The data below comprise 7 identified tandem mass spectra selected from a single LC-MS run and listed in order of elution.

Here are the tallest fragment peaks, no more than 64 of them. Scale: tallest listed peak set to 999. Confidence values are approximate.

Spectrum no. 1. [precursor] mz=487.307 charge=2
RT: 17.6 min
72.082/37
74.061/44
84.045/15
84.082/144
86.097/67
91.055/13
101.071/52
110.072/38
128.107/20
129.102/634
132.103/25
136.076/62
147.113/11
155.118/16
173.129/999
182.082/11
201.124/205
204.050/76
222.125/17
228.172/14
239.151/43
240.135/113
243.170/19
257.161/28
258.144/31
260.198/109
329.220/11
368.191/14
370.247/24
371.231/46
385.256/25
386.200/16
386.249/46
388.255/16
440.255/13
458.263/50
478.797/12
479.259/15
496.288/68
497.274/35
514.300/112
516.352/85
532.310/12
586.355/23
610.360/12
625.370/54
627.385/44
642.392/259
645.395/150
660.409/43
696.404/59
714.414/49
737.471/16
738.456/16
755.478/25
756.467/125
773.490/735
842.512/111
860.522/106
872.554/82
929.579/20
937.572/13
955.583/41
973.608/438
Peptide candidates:
1) TVKEKQKL (confidence 99%)
PTMs: none; Intensity explained: 71%; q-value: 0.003; Stretches of unproven order: none
Peak labels:
72.082/37 "V immonium"
74.061/44 "a1"
84.045/15 "E-H2O immonium"
84.082/144 "K-NH3 immonium"
86.097/67 "L/I immonium"
91.055/13 "none"
101.071/52 "Q immonium"
110.072/38 "none"
128.107/20 "none"
129.102/634 "none"
132.103/25 "y1"
136.076/62 "none"
147.113/11 "none"
155.118/16 "none"
173.129/999 "a2"
182.082/11 "none"
201.124/205 "b2"
204.050/76 "none"
222.125/17 "none"
228.172/14 "int(VK)"
239.151/43 "none"
240.135/113 "int(KE-H2O)"
243.170/19 "y2-NH3"
257.161/28 "int(KQ)"
258.144/31 "int(KE)"
260.198/109 "y2"
329.220/11 "b3"
368.191/14 "none"
370.247/24 "y3-H2O"
371.231/46 "y3-NH3"
385.256/25 "int(KQK)"
386.200/16 "none"
386.249/46 "none"
388.255/16 "y3"
440.255/13 "b4-H2O"
458.263/50 "b4"
478.797/12 "precursor-NH3^2"
479.259/15 "none"
496.288/68 "none"
497.274/35 "none"
514.300/112 "int(KEKQ)"
516.352/85 "y4"
532.310/12 "none"
586.355/23 "b5"
610.360/12 "none"
625.370/54 "none"
627.385/44 "y5-H2O"
642.392/259 "none"
645.395/150 "y5"
660.409/43 "none"
696.404/59 "b6-H2O"
714.414/49 "b6"
737.471/16 "none"
738.456/16 "none"
755.478/25 "y6-H2O"
756.467/125 "y6-NH3"
773.490/735 "y6"
842.512/111 "b7"
860.522/106 "none"
872.554/82 "y7"
929.579/20 "none"
937.572/13 "none"
955.583/41 "none"
973.608/438 "precursor"

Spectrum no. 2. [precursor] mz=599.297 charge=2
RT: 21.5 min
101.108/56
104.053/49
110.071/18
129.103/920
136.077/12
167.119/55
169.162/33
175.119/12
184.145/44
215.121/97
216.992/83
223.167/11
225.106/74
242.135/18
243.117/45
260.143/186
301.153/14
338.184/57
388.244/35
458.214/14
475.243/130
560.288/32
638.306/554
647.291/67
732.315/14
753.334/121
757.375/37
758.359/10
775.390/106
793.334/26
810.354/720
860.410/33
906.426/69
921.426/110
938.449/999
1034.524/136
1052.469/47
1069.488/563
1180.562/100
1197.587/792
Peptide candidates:
1) KMKGDYHRY (confidence 99%)
PTMs: none; Intensity explained: 71%; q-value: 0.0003; Stretches of unproven order: R8-Y9
Peak labels:
101.108/56 "a1"
104.053/49 "M immonium"
110.071/18 "H immonium"
129.103/920 "none"
136.077/12 "Y immonium"
167.119/55 "none"
169.162/33 "none"
175.119/12 "none"
184.145/44 "none"
215.121/97 "none"
216.992/83 "none"
223.167/11 "none"
225.106/74 "none"
242.135/18 "b2-H2O"
243.117/45 "b2-NH3"
260.143/186 "b2"
301.153/14 "int(KGD)"
338.184/57 "y2"
388.244/35 "none"
458.214/14 "y3-NH3"
475.243/130 "y3"
560.288/32 "b5"
638.306/554 "y4"
647.291/67 "none"
732.315/14 "none"
753.334/121 "y5"
757.375/37 "none"
758.359/10 "none"
775.390/106 "none"
793.334/26 "y6-NH3"
810.354/720 "y6"
860.410/33 "b7"
906.426/69 "none"
921.426/110 "y7-NH3"
938.449/999 "y7"
1034.524/136 "none"
1052.469/47 "y8-NH3"
1069.488/563 "y8"
1180.562/100 "none"
1197.587/792 "precursor"

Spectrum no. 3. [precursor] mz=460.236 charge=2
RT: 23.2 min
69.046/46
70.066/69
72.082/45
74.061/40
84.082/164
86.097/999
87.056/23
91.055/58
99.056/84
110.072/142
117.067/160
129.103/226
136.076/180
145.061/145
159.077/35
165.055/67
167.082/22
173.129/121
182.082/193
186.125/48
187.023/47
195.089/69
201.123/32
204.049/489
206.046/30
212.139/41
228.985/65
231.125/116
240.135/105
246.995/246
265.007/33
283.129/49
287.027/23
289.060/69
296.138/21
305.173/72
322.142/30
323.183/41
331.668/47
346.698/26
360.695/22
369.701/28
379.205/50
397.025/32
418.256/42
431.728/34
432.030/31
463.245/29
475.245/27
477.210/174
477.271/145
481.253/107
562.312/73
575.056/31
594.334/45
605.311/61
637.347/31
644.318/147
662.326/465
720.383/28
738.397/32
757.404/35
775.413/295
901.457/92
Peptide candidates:
1) GSLGKHGTY (confidence 99%)
PTMs: none; Intensity explained: 62%; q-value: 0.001; Stretches of unproven order: H6-G7
Peak labels:
69.046/46 "none"
70.066/69 "none"
72.082/45 "none"
74.061/40 "T immonium"
84.082/164 "K-NH3 immonium"
86.097/999 "L/I immonium"
87.056/23 "none"
91.055/58 "none"
99.056/84 "none"
110.072/142 "H immonium"
117.067/160 "a2"
129.103/226 "none"
136.076/180 "Y immonium"
145.061/145 "b2"
159.077/35 "int(GT)"
165.055/67 "none"
167.082/22 "none"
173.129/121 "int(SL-CO)"
182.082/193 "y1"
186.125/48 "int(GK)"
187.023/47 "none"
195.089/69 "int(HG)"
201.123/32 "int(SL)"
204.049/489 "none"
206.046/30 "none"
212.139/41 "none"
228.985/65 "none"
231.125/116 "none"
240.135/105 "b3-H2O"
246.995/246 "none"
265.007/33 "none"
283.129/49 "y2"
287.027/23 "none"
289.060/69 "none"
296.138/21 "int(HGT)"
305.173/72 "none"
322.142/30 "y3-H2O"
323.183/41 "int(GKH)"
331.668/47 "y6^2"
346.698/26 "none"
360.695/22 "b8-H2O^2"
369.701/28 "b8^2"
379.205/50 "y7-H2O^2"
397.025/32 "none"
418.256/42 "none"
431.728/34 "y8^2"
432.030/31 "none"
463.245/29 "none"
475.245/27 "none"
477.210/174 "y4"
477.271/145 "none"
481.253/107 "none"
562.312/73 "b6-H2O"
575.056/31 "none"
594.334/45 "none"
605.311/61 "y5"
637.347/31 "b7"
644.318/147 "y6-H2O"
662.326/465 "y6"
720.383/28 "b8-H2O"
738.397/32 "b8"
757.404/35 "y7-H2O"
775.413/295 "y7"
901.457/92 "none"

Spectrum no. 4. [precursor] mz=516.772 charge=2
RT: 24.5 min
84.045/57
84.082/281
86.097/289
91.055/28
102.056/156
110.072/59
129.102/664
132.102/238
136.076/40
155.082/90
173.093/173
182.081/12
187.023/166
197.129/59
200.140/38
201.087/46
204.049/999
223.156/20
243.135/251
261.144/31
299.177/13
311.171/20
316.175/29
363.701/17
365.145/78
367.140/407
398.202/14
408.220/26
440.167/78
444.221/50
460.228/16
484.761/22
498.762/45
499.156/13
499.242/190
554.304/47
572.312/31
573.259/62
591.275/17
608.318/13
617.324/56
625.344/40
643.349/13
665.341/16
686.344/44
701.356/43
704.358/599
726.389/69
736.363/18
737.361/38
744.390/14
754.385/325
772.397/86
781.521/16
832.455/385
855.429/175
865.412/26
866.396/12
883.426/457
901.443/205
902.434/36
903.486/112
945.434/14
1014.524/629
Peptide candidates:
1) EAKSRAEEL (confidence 99%)
PTMs: none; Intensity explained: 49%; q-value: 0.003; Stretches of unproven order: none
Peak labels:
84.045/57 "E-H2O immonium"
84.082/281 "K-NH3 immonium"
86.097/289 "L/I immonium"
91.055/28 "none"
102.056/156 "a1"
110.072/59 "none"
129.102/664 "none"
132.102/238 "y1"
136.076/40 "none"
155.082/90 "none"
173.093/173 "a2"
182.081/12 "none"
187.023/166 "none"
197.129/59 "none"
200.140/38 "int(AK)"
201.087/46 "b2"
204.049/999 "none"
223.156/20 "none"
243.135/251 "y2-H2O"
261.144/31 "y2"
299.177/13 "none"
311.171/20 "b3-H2O"
316.175/29 "none"
363.701/17 "none"
365.145/78 "none"
367.140/407 "none"
398.202/14 "b4-H2O"
408.220/26 "y7-NH3^2"
440.167/78 "none"
444.221/50 "int(SRAE)"
460.228/16 "none"
484.761/22 "none"
498.762/45 "none"
499.156/13 "none"
499.242/190 "none"
554.304/47 "b5-H2O"
572.312/31 "b5"
573.259/62 "none"
591.275/17 "none"
608.318/13 "none"
617.324/56 "y5"
625.344/40 "b6-H2O"
643.349/13 "b6"
665.341/16 "none"
686.344/44 "y6-H2O"
701.356/43 "none"
704.358/599 "y6"
726.389/69 "none"
736.363/18 "none"
737.361/38 "none"
744.390/14 "none"
754.385/325 "b7-H2O"
772.397/86 "b7"
781.521/16 "none"
832.455/385 "y7"
855.429/175 "none"
865.412/26 "none"
866.396/12 "none"
883.426/457 "b8-H2O"
901.443/205 "b8"
902.434/36 "none"
903.486/112 "y8"
945.434/14 "none"
1014.524/629 "none"

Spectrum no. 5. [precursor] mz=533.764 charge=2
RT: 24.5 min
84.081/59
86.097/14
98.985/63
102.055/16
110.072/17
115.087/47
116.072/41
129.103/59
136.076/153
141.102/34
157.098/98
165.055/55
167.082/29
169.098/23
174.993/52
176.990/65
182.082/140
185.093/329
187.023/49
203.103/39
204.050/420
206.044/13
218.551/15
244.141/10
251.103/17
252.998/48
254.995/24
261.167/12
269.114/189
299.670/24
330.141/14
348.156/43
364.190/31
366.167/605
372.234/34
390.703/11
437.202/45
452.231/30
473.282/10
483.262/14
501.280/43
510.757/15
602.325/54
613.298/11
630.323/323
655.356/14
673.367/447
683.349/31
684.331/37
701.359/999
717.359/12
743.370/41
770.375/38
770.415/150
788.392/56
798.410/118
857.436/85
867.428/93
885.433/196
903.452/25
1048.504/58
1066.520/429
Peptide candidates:
1) RSKEEAPSY (confidence 99%)
PTMs: none; Intensity explained: 76%; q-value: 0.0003; Stretches of unproven order: R1-S2
Peak labels:
84.081/59 "K-NH3 immonium"
86.097/14 "none"
98.985/63 "none"
102.055/16 "E immonium"
110.072/17 "none"
115.087/47 "none"
116.072/41 "none"
129.103/59 "none"
136.076/153 "Y immonium"
141.102/34 "int(AP-CO)"
157.098/98 "int(PS-CO)"
165.055/55 "none"
167.082/29 "int(PS-H2O)"
169.098/23 "int(AP)"
174.993/52 "none"
176.990/65 "none"
182.082/140 "y1"
185.093/329 "int(PS)"
187.023/49 "none"
203.103/39 "none"
204.050/420 "none"
206.044/13 "none"
218.551/15 "none"
244.141/10 "b2"
251.103/17 "y2-H2O"
252.998/48 "none"
254.995/24 "none"
261.167/12 "none"
269.114/189 "y2"
299.670/24 "none"
330.141/14 "none"
348.156/43 "y3-H2O"
364.190/31 "none"
366.167/605 "y3"
372.234/34 "b3"
390.703/11 "b7-H2O^2"
437.202/45 "y4"
452.231/30 "none"
473.282/10 "a4"
483.262/14 "b4-H2O"
501.280/43 "b4"
510.757/15 "none"
602.325/54 "a5"
613.298/11 "b5-NH3"
630.323/323 "b5"
655.356/14 "none"
673.367/447 "a6"
683.349/31 "b6-H2O"
684.331/37 "b6-NH3"
701.359/999 "b6"
717.359/12 "none"
743.370/41 "none"
770.375/38 "none"
770.415/150 "a7"
788.392/56 "none"
798.410/118 "b7"
857.436/85 "none"
867.428/93 "b8-H2O"
885.433/196 "b8"
903.452/25 "none"
1048.504/58 "none"
1066.520/429 "precursor"

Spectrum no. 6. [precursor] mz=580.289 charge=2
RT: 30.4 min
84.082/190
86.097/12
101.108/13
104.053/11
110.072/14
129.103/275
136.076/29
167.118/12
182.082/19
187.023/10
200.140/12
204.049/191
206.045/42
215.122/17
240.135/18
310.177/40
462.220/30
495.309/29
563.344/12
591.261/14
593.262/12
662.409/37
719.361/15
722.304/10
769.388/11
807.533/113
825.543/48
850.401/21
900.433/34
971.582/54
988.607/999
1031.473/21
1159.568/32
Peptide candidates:
1) KMMAKMEKY (confidence 90%)
PTMs: none; Intensity explained: 19%; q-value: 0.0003; Stretches of unproven order: K5-E7
Peak labels:
84.082/190 "K-NH3 immonium"
86.097/12 "none"
101.108/13 "a1"
104.053/11 "M immonium"
110.072/14 "none"
129.103/275 "none"
136.076/29 "Y immonium"
167.118/12 "none"
182.082/19 "y1"
187.023/10 "none"
200.140/12 "none"
204.049/191 "none"
206.045/42 "none"
215.122/17 "none"
240.135/18 "none"
310.177/40 "y2"
462.220/30 "b4"
495.309/29 "none"
563.344/12 "none"
591.261/14 "none"
593.262/12 "none"
662.409/37 "none"
719.361/15 "none"
722.304/10 "none"
769.388/11 "y6"
807.533/113 "none"
825.543/48 "none"
850.401/21 "b7"
900.433/34 "y7"
971.582/54 "none"
988.607/999 "none"
1031.473/21 "y8"
1159.568/32 "precursor"

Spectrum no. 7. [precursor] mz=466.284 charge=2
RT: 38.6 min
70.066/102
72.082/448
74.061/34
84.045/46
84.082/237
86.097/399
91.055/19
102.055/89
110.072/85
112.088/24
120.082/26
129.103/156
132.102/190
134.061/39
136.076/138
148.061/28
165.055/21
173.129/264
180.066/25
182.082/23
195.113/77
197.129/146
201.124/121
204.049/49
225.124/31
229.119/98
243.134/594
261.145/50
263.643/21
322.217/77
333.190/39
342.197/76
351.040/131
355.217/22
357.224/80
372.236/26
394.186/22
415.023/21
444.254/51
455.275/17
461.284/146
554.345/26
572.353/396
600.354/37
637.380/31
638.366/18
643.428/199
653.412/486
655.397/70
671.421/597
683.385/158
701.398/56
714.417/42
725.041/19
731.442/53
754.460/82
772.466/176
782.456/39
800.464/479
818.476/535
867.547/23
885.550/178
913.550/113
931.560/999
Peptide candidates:
1) SIRSKVEL (confidence 99%)
PTMs: none; Intensity explained: 68%; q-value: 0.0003; Stretches of unproven order: S1-I2
Peak labels:
70.066/102 "none"
72.082/448 "V immonium"
74.061/34 "none"
84.045/46 "E-H2O immonium"
84.082/237 "K-NH3 immonium"
86.097/399 "L/I immonium"
91.055/19 "none"
102.055/89 "E immonium"
110.072/85 "none"
112.088/24 "R-NH3 immonium"
120.082/26 "none"
129.103/156 "none"
132.102/190 "y1"
134.061/39 "none"
136.076/138 "none"
148.061/28 "none"
165.055/21 "none"
173.129/264 "a2"
180.066/25 "none"
182.082/23 "none"
195.113/77 "none"
197.129/146 "none"
201.124/121 "b2"
204.049/49 "none"
225.124/31 "none"
229.119/98 "int(VE)"
243.134/594 "y2-H2O"
261.145/50 "y2"
263.643/21 "none"
322.217/77 "none"
333.190/39 "none"
342.197/76 "none"
351.040/131 "none"
355.217/22 "none"
357.224/80 "b3"
372.236/26 "int(RSK)"
394.186/22 "none"
415.023/21 "none"
444.254/51 "b4"
455.275/17 "none"
461.284/146 "none"
554.345/26 "b5-H2O"
572.353/396 "b5"
600.354/37 "none"
637.380/31 "none"
638.366/18 "none"
643.428/199 "a6"
653.412/486 "b6-H2O"
655.397/70 "none"
671.421/597 "b6"
683.385/158 "none"
701.398/56 "none"
714.417/42 "y6-NH3"
725.041/19 "none"
731.442/53 "y6"
754.460/82 "none"
772.466/176 "a7"
782.456/39 "b7-H2O"
800.464/479 "b7"
818.476/535 "none"
867.547/23 "none"
885.550/178 "none"
913.550/113 "none"
931.560/999 "precursor"

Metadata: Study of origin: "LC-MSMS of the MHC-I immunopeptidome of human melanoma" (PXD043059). Sampled organism(s): Homo sapiens. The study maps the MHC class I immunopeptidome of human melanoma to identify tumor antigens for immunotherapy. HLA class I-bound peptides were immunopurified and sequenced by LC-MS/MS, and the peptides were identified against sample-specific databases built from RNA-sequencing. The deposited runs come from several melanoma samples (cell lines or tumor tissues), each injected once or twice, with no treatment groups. Experimental condition: extract: MHC class I immunoprecipitated peptides. Data were acquired on peptides that had not been treated with a protease. Data were collected on orbitrap.